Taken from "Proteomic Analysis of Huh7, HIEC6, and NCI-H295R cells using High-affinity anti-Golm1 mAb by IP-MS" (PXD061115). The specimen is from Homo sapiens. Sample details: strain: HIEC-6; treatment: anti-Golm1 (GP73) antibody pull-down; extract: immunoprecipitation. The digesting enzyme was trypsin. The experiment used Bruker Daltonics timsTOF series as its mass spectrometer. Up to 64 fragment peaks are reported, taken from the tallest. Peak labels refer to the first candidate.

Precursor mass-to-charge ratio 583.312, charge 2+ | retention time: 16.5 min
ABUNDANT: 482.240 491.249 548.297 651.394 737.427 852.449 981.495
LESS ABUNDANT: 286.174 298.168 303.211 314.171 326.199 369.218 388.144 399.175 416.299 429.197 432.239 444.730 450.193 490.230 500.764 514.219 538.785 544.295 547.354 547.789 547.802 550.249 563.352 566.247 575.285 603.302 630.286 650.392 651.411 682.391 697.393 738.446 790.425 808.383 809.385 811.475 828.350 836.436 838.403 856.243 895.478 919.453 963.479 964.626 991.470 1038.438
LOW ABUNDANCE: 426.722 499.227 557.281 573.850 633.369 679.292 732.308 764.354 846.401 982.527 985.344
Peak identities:
303.211 → y(2) +KR
416.299 → y(3) +L
650.392 → y(5) +SF
737.427 → y(6) +S
369.218 → y(6)^2
852.449 → y(7) +D
981.495 → y(8) +E
491.249 → y(8)^2
547.802 → y(9)^2 +L
314.171 → b(3) +ALE
429.197 → b(4) +D
633.369 → y(5)-NH3
963.479 → y(8)-H2O
482.240 → y(8)-H2O^2
538.785 → y(9)-H2O^2
732.308 → b(7)-H2O
286.174 → a(3)
Interpretation: ALEDSSFLKR
Reliability: secure
Mods: none
Chemical formula: C51H84N14O17
Calculated mass: 1164.6139 Da
Backbone bonds with an ion: 7 of 9
Protein match: LIM domain only protein 7 (LMO7, Q8WWI1)
Species: Homo sapiens
Observed mass: 1164.609 Da